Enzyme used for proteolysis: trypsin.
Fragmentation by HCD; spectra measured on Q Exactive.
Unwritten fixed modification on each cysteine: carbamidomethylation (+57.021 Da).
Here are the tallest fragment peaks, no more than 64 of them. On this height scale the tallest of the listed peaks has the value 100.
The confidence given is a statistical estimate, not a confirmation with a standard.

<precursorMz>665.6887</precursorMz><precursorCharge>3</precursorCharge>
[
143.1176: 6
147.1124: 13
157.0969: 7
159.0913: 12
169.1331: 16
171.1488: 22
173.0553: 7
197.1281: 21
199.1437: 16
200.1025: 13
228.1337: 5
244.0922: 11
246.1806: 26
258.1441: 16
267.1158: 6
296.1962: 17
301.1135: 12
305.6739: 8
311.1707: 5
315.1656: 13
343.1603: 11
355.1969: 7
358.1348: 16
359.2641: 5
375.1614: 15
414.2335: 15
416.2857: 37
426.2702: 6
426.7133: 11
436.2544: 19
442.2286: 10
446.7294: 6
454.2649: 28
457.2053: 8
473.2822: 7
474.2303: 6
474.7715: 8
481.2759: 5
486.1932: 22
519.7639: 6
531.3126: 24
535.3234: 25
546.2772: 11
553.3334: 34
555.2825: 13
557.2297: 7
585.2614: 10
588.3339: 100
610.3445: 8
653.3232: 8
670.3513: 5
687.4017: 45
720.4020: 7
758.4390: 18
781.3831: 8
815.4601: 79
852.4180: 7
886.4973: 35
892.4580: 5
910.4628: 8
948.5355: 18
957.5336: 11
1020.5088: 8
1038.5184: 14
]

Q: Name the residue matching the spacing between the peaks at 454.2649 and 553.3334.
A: The two peaks differ by 99.0685; this matches valine (V), residue mass 99.0684.

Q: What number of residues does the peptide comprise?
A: Number of residues: 23.

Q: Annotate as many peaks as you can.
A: 147.1124 y1 +K | 246.1806 y2 +V | 359.2641 y3 +I | 416.2857 y4 +G | 531.3126 y5 +N(+0.98) | 588.3339 y6 +G | 687.4017 y7 +V | 758.4390 y8 +A | 815.4601 y9 +G | 886.4973 y10 +A | 957.5336 y11 +A | 157.0969 b2 +VG | 258.1441 b3 +T | 355.1969 b4 +P | 454.2649 b5 +V | 553.3334 b6 +V | 910.4628 b11 | 1038.5184 b12 +Q | 436.2544 b5-H2O | 535.3234 b6-H2O | 720.4020 b9-H2O | 892.4580 b11-H2O | 1020.5088 b12-H2O | 426.2702 a5 | 169.1331 PV-CO internal | 171.1488 VV-CO internal | 173.0553 GD internal | 197.1281 PV internal | 199.1437 VV internal | 200.1025 QA internal | 228.1337 GAV internal | 244.0922 DQ internal | 296.1962 PVV internal | 301.1135 GDQ internal | 343.1603 AVGN(+0.98) internal | 481.2759 PVVGGA internal

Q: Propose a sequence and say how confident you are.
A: VGTPVVGGAGDQAAGAVGN(+0.98)GIVK
Posterior probability: 98%

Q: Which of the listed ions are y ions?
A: y1, y2, y3, y4, y5, y6, y7, y8, y9, y10 and y11.

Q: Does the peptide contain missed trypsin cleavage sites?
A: No missed cleavages.